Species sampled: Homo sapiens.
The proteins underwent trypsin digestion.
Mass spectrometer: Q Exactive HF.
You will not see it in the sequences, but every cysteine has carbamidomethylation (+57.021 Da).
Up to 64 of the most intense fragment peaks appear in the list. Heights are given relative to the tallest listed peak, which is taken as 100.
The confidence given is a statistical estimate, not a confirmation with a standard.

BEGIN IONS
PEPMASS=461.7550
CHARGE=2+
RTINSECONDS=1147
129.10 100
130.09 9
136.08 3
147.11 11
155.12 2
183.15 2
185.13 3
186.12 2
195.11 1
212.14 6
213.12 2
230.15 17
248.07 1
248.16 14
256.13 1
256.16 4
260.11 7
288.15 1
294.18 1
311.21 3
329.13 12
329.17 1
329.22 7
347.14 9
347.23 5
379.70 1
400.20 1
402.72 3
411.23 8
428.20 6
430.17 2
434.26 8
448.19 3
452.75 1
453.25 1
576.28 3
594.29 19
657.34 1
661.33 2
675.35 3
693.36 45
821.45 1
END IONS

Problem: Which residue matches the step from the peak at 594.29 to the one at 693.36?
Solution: A difference of 99.07 is observed; it matches valine (V), residue mass 99.07.

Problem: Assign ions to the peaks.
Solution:
ion	m/z
y1	147.11
y2	248.16
y3	347.23
y4	434.26
y5	594.29
y6	693.36
y7	821.45
y7^2	411.23
b2	230.15
b3	329.22
b5	576.28
b6	675.35
y1-H2O	129.10
y1-NH3	130.09
y7-NH3^2	402.72
b2-H2O	212.14
b2-NH3	213.12
b3-H2O	311.21
b6-H2O	657.34
b6-H2O^2	329.17
b7-H2O^2	379.70
precursor-H2O^2	452.75
internal CS	248.07
internal VC	260.11
internal SVT	288.15
internal VCS-H2O	329.13
internal VCS	347.14
internal CSVT	448.19

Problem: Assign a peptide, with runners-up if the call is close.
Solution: TKVCSVTK
How sure: 99%

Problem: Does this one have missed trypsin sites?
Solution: n = 1; after K2.

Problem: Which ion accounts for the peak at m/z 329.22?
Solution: m/z 329.22 is labelled b3, which refers to the first 3 residues (TKV), charge 1+.